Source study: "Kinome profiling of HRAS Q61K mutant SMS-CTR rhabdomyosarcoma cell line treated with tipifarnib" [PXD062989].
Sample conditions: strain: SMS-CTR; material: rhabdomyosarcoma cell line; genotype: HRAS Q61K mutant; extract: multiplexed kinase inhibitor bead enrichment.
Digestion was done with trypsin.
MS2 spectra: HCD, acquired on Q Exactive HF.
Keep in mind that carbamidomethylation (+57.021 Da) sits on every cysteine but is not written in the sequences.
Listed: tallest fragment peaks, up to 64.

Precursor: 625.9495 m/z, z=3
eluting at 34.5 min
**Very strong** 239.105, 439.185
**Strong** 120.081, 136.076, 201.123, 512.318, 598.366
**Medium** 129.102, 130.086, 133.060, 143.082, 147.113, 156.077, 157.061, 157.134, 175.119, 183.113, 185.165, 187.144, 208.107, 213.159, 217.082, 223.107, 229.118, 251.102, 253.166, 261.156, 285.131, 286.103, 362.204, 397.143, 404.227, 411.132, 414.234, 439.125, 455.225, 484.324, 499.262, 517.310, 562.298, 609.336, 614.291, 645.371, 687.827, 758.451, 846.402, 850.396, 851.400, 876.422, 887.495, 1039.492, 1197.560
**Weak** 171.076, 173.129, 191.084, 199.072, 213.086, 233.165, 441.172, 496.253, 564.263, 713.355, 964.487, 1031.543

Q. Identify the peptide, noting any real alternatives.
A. VESSEFGTYYVDHTNK, probability 99%

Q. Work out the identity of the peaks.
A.
mz,ion
201.123,a2+
120.081,imm. F
136.076,imm. Y
129.102,y1-H2O+
229.118,b2+
1039.492,y8+
147.113,y1+
1197.560,y10+
614.291,y5+
876.422,y7+
499.262,y4+
261.156,y2+
130.086,y1-NH3+
362.204,y3+
713.355,y6+

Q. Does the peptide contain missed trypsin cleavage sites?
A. There are none.

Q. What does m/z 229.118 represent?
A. The peak at m/z 229.118 belongs to b2+, i.e. the first 2 residues (VE), charge 1+.